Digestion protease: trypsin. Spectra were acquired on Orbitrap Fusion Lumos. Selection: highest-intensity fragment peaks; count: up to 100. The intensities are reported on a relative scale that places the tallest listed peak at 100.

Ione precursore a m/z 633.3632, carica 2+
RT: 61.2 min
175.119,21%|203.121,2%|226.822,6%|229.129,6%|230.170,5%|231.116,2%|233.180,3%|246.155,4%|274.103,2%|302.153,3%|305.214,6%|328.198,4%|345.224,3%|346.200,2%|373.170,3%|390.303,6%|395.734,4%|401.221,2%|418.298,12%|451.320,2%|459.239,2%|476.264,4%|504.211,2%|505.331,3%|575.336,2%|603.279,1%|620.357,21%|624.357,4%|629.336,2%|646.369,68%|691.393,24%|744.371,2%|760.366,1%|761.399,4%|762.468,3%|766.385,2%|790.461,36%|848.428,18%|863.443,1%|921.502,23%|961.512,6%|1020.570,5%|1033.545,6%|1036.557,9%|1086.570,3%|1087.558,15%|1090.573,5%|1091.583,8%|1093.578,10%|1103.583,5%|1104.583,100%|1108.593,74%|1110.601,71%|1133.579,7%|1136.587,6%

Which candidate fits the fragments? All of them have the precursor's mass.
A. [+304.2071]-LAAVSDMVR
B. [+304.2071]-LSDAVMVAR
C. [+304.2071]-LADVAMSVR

Candidate B. b and y ions that find a matching peak: 3 for A, 15 for B and 3 for C.

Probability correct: 99%
Peaks accounted for: 175.119 [y1] | 246.155 [y2] | 345.224 [y3] | 476.264 [y4] | 575.336 [y5] | 646.369 [y6] | 761.399 [y7] | 848.428 [y8] | 418.298 [b1] | 505.331 [b2] | 620.357 [b3] | 691.393 [b4] | 790.461 [b5] | 921.502 [b6] | 1020.570 [b7] | 229.129 [y2-NH3] | 328.198 [y3-NH3] | 459.239 [y4-NH3] | 744.371 [y7-NH3] | 390.303 [a1] | 762.468 [a5] | 624.357 [precursor-H2O 2+] | 203.121 [internal-VM-CO] | 231.116 [internal-VM] | 274.103 [internal-SDA] | 302.153 [internal-AVM] | 373.170 [internal-SDAV] | 401.221 [internal-AVMV] | 305.214 [cleaved tag]